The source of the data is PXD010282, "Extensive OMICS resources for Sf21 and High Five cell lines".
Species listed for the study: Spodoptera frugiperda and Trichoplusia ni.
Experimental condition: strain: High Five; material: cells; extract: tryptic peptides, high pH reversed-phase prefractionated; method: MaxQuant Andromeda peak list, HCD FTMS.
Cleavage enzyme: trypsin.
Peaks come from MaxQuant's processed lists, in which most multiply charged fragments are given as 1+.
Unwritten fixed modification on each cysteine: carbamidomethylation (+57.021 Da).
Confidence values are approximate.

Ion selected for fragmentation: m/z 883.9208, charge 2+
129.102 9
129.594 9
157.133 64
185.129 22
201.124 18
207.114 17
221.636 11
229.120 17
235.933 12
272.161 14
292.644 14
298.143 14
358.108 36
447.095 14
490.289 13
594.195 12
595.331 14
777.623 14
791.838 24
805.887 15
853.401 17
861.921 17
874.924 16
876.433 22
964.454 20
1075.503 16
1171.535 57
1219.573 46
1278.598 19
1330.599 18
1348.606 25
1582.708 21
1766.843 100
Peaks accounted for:
876.433 → y7
1219.573 → y10 +DDL
1348.606 → y11 +E
1582.708 → y13 +SF
185.129 → b2 +AI
272.161 → b3 +S
129.102 → y1-H2O
1330.599 → y11-H2O
157.133 → a2
874.924 → parent-H2O++
1766.843 → parent
Candidate sequences:
* AISFEDDLEEDDKLK [90%]
Mods: none | Molecular formula: C76H119N17O31 | Calculated monoisotopic mass: 1765.8258 Da | Mass error: +0.7 ppm | Share of listed intensity explained: 47% | Protein match: Ecotropic viral integration site 5 ortholog isoform X1 (LOC113495583, A0A7E5VPF0) | Protein positions: 802-816 | Protein's organism: Trichoplusia ni | Precursor neutral mass: 1765.827 Da | Residues the ladder does not order: A1-I2, D6-L8, E9-K15